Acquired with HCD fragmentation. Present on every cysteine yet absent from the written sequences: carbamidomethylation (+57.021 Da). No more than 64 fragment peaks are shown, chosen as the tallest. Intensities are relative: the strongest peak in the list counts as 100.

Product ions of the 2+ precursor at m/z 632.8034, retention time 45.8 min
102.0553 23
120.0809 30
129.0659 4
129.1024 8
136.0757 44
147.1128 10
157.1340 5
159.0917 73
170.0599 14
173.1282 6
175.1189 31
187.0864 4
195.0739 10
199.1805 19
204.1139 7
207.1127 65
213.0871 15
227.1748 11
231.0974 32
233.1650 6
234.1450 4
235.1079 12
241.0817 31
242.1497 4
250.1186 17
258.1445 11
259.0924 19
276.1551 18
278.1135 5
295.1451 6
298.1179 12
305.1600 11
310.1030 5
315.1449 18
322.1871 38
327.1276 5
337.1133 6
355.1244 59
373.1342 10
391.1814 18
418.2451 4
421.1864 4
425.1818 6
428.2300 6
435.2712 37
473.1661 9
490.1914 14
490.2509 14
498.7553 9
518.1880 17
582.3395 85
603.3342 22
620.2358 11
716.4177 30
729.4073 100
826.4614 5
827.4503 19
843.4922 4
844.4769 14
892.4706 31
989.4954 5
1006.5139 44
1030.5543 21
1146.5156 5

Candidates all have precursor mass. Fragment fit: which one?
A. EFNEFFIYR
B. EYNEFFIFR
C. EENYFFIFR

C

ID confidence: 99%
Labelled peaks: 102.0553 = a(1), 120.0809 = Imm-F, 136.0757 = Imm-Y, 175.1189 = y(1), 231.0974 = a(2), 241.0817 = b(2)-H2O, 250.1186 = int. NY-CO, 259.0924 = b(2), 278.1135 = int. NY, 295.1451 = int. FF, 305.1600 = y(2)-NH3, 322.1871 = y(2), 355.1244 = b(3)-H2O, 373.1342 = b(3), 418.2451 = y(3)-NH3, 425.1818 = int. NYF, 435.2712 = y(3), 518.1880 = b(4)-H2O, 582.3395 = y(4), 729.4073 = y(5), 892.4706 = y(6), 989.4954 = y(7)-NH3, 1006.5139 = y(7)
Looks chimeric with: SFWQLIVDEK [z=2] - 147.1128 = y(1), 235.1079 = b(2), 276.1551 = y(2), 391.1814 = y(3), 421.1864 = b(3), 490.2509 = y(4), 603.3342 = y(5), 716.4177 = y(6), 844.4769 = y(7), 1030.5543 = y(8)